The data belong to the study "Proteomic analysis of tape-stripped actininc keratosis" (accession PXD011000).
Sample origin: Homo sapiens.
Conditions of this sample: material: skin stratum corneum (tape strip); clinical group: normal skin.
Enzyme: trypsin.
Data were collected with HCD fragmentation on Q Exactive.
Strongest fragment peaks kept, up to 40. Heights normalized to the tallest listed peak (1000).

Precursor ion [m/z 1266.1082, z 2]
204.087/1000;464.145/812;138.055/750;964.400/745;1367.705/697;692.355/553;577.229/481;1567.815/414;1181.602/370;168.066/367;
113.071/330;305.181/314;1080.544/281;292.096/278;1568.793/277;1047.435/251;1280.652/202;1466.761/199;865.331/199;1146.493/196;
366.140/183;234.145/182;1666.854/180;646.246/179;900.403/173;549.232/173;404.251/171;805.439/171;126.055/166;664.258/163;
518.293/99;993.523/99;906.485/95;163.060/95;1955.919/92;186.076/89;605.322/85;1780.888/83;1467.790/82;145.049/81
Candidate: [+57.0215]-M[+15.9949]SGDLSSNVTVSVTSSTISSNVASK (confidence 75%)
Precursor neutral mass: 2530.202 Da
Matched peaks: [(464.15, "b4"), (964.40, "b9"), (1367.71, "y14"), (692.36, "y7"), (577.23, "b5"), (1567.82, "y16"), (1181.60, "y12"), (305.18, "y3"), (1080.54, "y11"), (292.10, "b2"), (1047.44, "b10-H2O"), (1280.65, "y13"), (1466.76, "y15"), (865.33, "b8"), (1146.49, "b11-H2O"), (234.15, "y2"), (1666.85, "y17"), (646.25, "b6-H2O"), (900.40, "b9-CH4SO"), (549.23, "a5"), (404.25, "y4"), (805.44, "y8"), (664.26, "b6"), (518.29, "y5"), (993.52, "y10"), (906.49, "y9"), (605.32, "y6")]